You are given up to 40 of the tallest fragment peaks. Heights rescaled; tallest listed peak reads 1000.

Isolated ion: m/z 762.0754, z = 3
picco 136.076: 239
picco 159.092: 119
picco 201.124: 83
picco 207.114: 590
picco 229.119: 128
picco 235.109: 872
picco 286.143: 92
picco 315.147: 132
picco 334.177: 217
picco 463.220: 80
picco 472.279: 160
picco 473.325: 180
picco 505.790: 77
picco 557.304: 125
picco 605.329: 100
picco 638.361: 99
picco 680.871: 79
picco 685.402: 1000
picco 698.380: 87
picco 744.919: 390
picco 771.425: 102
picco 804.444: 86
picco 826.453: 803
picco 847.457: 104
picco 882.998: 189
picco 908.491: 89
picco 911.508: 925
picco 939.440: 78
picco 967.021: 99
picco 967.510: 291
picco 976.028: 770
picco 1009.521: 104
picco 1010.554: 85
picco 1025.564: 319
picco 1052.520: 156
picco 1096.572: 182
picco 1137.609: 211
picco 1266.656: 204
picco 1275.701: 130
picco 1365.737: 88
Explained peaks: 473.325 y4, 685.402 y6, 1010.554 y9, 505.790 y9^2+, 1275.701 y12, 638.361 y12^2+, 744.919 y14^2+, 826.453 y15^2+, 882.998 y16^2+, 911.508 y17^2+, 976.028 y18^2+, 1025.564 y19^2+, 235.109 b2, 334.177 b3, 463.220 b4, 1009.521 b9, 967.021 y18-H2O^2+, 967.510 y18-NH3^2+, 207.114 a2, 201.124 int. VE-CO, 229.119 int. VE, 286.143 int. VEG, 136.076 Imm-Y
Leading candidate: AYVEGLYGRPPAPIDPDVARK
Match confidence: 0.99
Modifications: none; Precursor mass error: +1.4 ppm; Matched intensity: 79%; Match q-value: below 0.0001; From protein: Oxaloacetate decarboxylase, alpha subunit (SAMN02745219_01775, A0A1M6GL86); Protein positions: 366-386; Order taken from the database: A1-Y2, G8-R9, P10-A12, P13-D15, P16-D17, V18-K21
Apparently also in the isolation window: GAWLSTHGELPVEK (2+), giving 315.147 b3, 472.279 y4, 771.425 y7, 908.491 y8, 939.440 b9, 1052.520 b10, 1096.572 y10

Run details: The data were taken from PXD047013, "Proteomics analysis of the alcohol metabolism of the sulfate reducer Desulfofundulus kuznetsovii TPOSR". Material from Desulfofundulus sp. TPOSR was analysed. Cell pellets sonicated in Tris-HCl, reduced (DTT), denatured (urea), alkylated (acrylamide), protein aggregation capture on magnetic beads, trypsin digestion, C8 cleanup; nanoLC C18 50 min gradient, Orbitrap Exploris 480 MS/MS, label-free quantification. Sample details: strain: TPOSR (DSM 110707); genome: GCF_011393055.1; material: cells; treatment: lactate (20 mM) as electron donor; time: mid-exponential phase. Protease: trypsin. The fragmentation method was HCD, and the measurements were made on Orbitrap Exploris 480.